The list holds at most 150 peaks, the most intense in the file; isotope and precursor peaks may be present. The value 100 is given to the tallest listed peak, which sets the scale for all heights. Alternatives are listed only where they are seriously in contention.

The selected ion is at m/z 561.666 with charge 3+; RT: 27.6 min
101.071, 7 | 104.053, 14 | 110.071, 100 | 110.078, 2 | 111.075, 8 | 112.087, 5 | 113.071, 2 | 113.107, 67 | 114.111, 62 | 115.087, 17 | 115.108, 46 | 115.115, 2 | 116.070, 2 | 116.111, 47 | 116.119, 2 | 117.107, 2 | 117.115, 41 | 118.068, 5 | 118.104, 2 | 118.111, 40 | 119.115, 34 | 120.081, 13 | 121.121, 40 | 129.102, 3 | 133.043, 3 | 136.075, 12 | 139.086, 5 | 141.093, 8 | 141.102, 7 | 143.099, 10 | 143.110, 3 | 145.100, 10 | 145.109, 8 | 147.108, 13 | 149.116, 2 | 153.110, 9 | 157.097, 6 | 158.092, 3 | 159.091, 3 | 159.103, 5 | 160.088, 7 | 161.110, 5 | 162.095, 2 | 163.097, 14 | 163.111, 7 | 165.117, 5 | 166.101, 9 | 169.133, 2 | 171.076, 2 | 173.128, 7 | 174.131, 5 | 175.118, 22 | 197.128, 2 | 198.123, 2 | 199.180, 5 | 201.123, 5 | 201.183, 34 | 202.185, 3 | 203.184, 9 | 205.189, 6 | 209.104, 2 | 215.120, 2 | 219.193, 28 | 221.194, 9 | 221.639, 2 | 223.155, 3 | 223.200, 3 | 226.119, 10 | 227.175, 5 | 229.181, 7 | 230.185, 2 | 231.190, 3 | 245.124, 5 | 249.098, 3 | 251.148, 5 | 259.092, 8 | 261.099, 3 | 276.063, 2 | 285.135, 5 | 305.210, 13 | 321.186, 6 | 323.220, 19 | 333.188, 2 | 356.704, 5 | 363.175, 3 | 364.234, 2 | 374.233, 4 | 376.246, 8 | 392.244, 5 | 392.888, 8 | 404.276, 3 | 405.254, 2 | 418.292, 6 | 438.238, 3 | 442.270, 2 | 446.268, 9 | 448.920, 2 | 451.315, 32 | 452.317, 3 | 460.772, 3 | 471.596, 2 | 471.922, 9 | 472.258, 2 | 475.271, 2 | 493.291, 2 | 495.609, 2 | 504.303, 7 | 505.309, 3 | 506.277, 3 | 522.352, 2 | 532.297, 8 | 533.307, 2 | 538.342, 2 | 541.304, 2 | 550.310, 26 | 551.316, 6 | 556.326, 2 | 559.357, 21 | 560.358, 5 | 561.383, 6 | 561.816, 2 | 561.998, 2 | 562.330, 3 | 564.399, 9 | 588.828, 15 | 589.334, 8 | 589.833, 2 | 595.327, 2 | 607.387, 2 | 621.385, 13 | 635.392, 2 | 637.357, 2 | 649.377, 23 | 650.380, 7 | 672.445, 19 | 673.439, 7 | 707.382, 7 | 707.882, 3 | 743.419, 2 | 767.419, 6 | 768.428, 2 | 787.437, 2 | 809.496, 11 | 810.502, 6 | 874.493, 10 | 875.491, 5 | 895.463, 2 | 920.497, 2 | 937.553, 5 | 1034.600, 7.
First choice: (+304.21)-STGVPQHLLIASR - confident, 99%
PTMs: an iTRAQ 8-plex tag on the N-terminus | Molecular formula: C67[13C]7H127N22[15N]O21 | Monoisotopic mass: 1681.9782 Da | Protein match: Pentatricopeptide repeat-containing protein, chloroplastic (PCOR1329_LOCUS84771, A0ABN9YEM6) | Location: 295-307 | Stretches of unproven order: A11-S12
Fragment assignments: 101.071 imm(Q), 110.071 imm(H), 111.075 imm(H) isotope, 112.087 imm(R-NH3), 113.107 reporter, 114.111 reporter, 115.108 reporter, 115.115 reporter, 116.111 reporter, 116.119 reporter, 117.107 reporter, 117.115 reporter, 118.104 reporter, 118.111 reporter, 119.115 reporter, 121.121 reporter, 158.092 y1-NH3, 175.118 y1, 245.124 y2-NH3, 305.210 intact tag, 333.188 y3, 363.175 internal-PQH, 364.234 internal-HLL, 392.244 b1, 405.254 y7(2+), 446.268 y4, 460.772 y8-NH3(2+), 475.271 b2-H2O, 493.291 b2, 506.277 b7(2+), 532.297 b3-H2O, 550.310 b3, 551.316 b3 isotope, 559.357 y5, 560.358 y5 isotope, 621.385 a4, 649.377 b4, 650.380 b4 isotope, 672.445 y6, 809.496 y7, 810.502 y7 isotope, 874.493 b6, 875.491 b6 isotope, 937.553 y8, 1034.600 y9

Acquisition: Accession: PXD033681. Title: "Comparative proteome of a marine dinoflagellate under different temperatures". The sample was prepared from Prorocentrum donghaiense. The study asks how temperature changes the proteome of the marine dinoflagellate Prorocentrum donghaiense. Cultures were acclimated semi-continuously at 19, 22, 25 and 28 °C, and two biological replicates per temperature were combined in one iTRAQ 8-plex set that was fractionated before LC-MS/MS. For digestion, trypsin was used. Precursors were fragmented using HCD; instrument: Q Exactive.